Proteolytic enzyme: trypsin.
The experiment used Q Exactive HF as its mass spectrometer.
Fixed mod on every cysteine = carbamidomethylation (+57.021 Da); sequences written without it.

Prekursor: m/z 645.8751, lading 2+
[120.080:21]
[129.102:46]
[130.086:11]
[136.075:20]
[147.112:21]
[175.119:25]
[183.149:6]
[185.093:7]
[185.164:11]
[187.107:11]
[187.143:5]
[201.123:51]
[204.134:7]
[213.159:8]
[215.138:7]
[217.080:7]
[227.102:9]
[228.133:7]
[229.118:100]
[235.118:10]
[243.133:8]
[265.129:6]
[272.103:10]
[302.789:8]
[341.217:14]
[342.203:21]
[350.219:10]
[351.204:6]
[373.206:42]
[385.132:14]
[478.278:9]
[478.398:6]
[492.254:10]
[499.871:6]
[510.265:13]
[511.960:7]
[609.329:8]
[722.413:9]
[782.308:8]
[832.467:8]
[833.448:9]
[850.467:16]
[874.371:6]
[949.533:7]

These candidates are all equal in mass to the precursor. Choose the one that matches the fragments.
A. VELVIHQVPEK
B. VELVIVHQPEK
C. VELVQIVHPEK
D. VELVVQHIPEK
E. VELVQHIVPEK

Answer: C
Matching b and y ions: 6 for A, 6 for B, 9 for C, 6 for D and 7 for E.

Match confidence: 99%
Ions assigned:
m/z 129.10: y1-H2O
m/z 130.09: y1-NH3
m/z 147.11: y1
m/z 185.16: internal-LV-CO
m/z 201.12: a2
m/z 213.16: internal-LV
m/z 215.14: internal-EL-CO
m/z 227.10: internal-PE
m/z 228.13: internal-VQ
m/z 229.12: b2
m/z 235.12: internal-HP
m/z 243.13: internal-EL
m/z 341.22: internal-LVQ
m/z 342.20: b3
m/z 350.22: internal-IVH
m/z 373.21: y3
m/z 478.28: internal-QIVH
m/z 492.25: y4-H2O
m/z 510.27: y4
m/z 609.33: y5
m/z 722.41: y6
m/z 832.47: y7-H2O
m/z 833.45: y7-NH3
m/z 850.47: y7
m/z 949.53: y8